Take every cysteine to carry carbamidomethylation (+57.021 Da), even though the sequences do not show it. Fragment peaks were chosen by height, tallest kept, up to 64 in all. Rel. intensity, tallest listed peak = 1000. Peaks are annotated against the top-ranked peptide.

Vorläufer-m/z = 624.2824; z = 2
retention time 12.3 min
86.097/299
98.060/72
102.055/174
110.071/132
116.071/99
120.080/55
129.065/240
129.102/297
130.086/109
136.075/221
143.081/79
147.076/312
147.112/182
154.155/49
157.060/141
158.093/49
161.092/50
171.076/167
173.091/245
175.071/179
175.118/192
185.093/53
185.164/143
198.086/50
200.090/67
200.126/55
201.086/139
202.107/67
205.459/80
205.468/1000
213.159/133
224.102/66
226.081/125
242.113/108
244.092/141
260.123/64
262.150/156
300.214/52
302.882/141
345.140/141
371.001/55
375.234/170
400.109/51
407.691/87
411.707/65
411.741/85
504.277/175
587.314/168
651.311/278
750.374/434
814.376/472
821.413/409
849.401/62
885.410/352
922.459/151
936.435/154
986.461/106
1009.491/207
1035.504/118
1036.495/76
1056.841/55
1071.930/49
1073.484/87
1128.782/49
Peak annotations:
ion	m/z
y1 +R	175.118
y2 +S	262.150
y3 +L	375.234
y4 +Q[+0.9840]	504.277
y5 +M[+15.9949]	651.311
y6 +Y	814.376
y6++	407.691
y7 +A	885.410
y8 +T	986.461
y9 +S	1073.484
b2 +SS	175.071
y1-NH3	158.093
y5-CH4SO	587.314
y6-CH4SO	750.374
y7-CH4SO	821.413
y8-CH4SO	922.459
y9-CH4SO	1009.491
b2-H2O	157.060
b3-H2O	244.092
b4-H2O	345.140
a2	147.076
internal-STA-H2O	242.113
internal-STA	260.123
imm(L/I)	86.097
imm(Y)	136.075
Sequence: SSSTAYM[+15.9949]Q[+0.9840]LSR - 99%
Monoisotopic mass: 1246.5500 Da | Share of listed intensity explained: 51% | Bonds covered: 9 of 10 | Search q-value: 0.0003 | Neutral mass: 1246.550 Da

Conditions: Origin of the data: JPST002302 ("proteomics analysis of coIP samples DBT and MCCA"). The sample was obtained from Mus musculus. Proteolysis was carried out with trypsin. Data were collected with HCD fragmentation on Q Exactive.